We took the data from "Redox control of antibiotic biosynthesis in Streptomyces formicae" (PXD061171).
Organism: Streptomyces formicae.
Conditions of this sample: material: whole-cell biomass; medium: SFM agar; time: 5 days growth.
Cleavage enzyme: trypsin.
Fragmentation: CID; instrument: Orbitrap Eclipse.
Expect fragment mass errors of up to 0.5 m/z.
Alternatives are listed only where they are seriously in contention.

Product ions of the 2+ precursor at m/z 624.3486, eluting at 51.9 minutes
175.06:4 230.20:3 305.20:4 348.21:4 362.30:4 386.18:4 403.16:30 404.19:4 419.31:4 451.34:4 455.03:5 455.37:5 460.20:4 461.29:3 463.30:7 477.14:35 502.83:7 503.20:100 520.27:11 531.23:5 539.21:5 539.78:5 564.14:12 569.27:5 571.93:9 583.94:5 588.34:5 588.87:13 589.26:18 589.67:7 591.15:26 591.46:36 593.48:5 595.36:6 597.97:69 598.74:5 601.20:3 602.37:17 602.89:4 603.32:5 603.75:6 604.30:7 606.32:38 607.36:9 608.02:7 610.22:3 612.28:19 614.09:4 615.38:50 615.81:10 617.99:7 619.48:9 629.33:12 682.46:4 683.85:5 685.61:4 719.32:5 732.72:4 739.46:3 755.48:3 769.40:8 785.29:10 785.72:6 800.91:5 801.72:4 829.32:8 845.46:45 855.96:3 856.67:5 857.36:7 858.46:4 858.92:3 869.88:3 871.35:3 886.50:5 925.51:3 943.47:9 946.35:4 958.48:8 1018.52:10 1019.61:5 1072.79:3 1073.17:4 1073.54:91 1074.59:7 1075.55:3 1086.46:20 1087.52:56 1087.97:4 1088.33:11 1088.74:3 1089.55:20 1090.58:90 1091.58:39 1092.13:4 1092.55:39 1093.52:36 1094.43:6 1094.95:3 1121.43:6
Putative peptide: (+304.21)-GTGVPELDR
Conf.: 99%
Also possible: none in contention
PTMs: a TMTpro tag on the N-terminus; Molecular formula: C47[13C]7H91N13[15N]2O18; Theoretical neutral mass: 1246.6842 Da; Share of listed intensity explained: 24%; Backbone bonds with an ion: 7 of 8; Protein match: DNA repair protein RadA (radA, A0A291QD67); Position in protein: 77-85
Fragment ions:
| m/z | ion |
|---|---|
| 175.06 | y1 |
| 362.30 | b1 |
| 386.18 | y3-NH3 |
| 403.16 | y3 |
| 404.19 | y3 iso1 |
| 463.30 | b2 |
| 520.27 | b3 |
| 612.28 | y5-NH3 |
| 615.38 | prec-H2O 2+ |
| 619.48 | b4 |
| 629.33 | y5 |
| 785.29 | y7 |
| 845.46 | b6 |
| 886.50 | y8 |
| 958.48 | b7 |
| 1073.54 | b8 |
| 1074.59 | b8 iso1 |